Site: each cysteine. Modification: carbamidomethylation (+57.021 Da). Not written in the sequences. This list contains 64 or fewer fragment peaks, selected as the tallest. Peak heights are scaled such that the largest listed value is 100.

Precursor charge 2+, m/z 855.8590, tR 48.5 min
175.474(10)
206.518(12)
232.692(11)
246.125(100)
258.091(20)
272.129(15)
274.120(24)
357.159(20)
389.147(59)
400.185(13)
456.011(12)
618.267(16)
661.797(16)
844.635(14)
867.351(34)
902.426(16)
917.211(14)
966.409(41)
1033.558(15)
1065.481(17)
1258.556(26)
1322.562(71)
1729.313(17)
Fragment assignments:
mz,ion
867.351,y(7)
966.409,y(8) +V
1065.481,y(9) +V
1322.562,y(11) +PC
274.120,b(2) +CL
389.147,b(3) +D
246.125,a(2)
258.091,int. PC
357.159,int. PCV
Top candidate: CLDPCVVSEENM(+15.99)NK (90%)
Modifications: oxidation on M12
Chemical formula: C67H111N19O27S3
Precursor mass error: -1.4 ppm
Bonds covered: 5 of 13
Protein: Complement factor H-related protein 5 (CFHR5, Q9BXR6)
Location: 503-516
Organism: Homo sapiens
Measured neutral mass: 1709.703 Da
Stretches of unproven order: C1-L2, P4-C5, S8-K14

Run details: The sample analysed here came from Homo sapiens. Cleavage enzyme: trypsin. The instrument was Q Exactive.